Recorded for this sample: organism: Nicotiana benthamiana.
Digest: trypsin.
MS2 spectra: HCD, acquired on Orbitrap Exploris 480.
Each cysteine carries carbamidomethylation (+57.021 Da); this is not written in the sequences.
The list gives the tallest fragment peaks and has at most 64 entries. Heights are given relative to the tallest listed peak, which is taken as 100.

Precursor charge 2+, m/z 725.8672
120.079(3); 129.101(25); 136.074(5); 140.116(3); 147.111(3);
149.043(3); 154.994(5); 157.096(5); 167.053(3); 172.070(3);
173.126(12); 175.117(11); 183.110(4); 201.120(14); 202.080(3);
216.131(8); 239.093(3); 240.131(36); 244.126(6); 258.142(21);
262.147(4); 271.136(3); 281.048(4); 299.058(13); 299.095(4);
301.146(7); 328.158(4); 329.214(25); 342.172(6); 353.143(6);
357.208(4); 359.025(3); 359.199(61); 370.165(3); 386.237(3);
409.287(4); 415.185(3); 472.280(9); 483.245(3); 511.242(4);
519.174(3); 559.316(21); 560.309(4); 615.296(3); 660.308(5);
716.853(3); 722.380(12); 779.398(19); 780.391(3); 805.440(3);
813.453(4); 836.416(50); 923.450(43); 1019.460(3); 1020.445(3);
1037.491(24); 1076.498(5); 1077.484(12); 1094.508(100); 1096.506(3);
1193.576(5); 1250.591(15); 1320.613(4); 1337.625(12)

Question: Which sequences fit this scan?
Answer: ISGVGNSGGYSLPSR 0.99

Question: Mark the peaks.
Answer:
y11: 1094.508
y3: 359.199
y8: 836.416
y9: 923.450
b3-H2O: 240.131
a4: 329.214
GV-CO internal: 129.101
y10: 1037.491
y5: 559.316
b3: 258.142
y7: 779.398
y13: 1250.591
b2: 201.120
y6: 722.380
y11-NH3: 1077.484
y14: 1337.625
a2: 173.126
y1: 175.117
y4: 472.280
SGVG internal: 301.146
y3-NH3: 342.172
SGV internal: 244.126
GV internal: 157.096
y12: 1193.576
imm Y: 136.074
y14-H2O 2+: 660.308
y11-H2O: 1076.498
b6-NH3: 511.242
y2: 262.147
y14-NH3: 1320.613
b2-H2O: 183.110
b4: 357.208
GVGN internal: 328.158
p-H2O 2+: 716.853
y10-NH3: 1020.445
VGN internal: 271.136
b7: 615.296
GN internal: 172.070
y10-H2O: 1019.460
NS internal: 202.080

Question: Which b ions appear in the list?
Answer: b2, b3, b4 and b7.

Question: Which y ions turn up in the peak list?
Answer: y1, y2, y3, y4, y5, y6, y7, y8, y9, y10, y11, y12, y13 and y14.

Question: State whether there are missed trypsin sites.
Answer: Count: 0.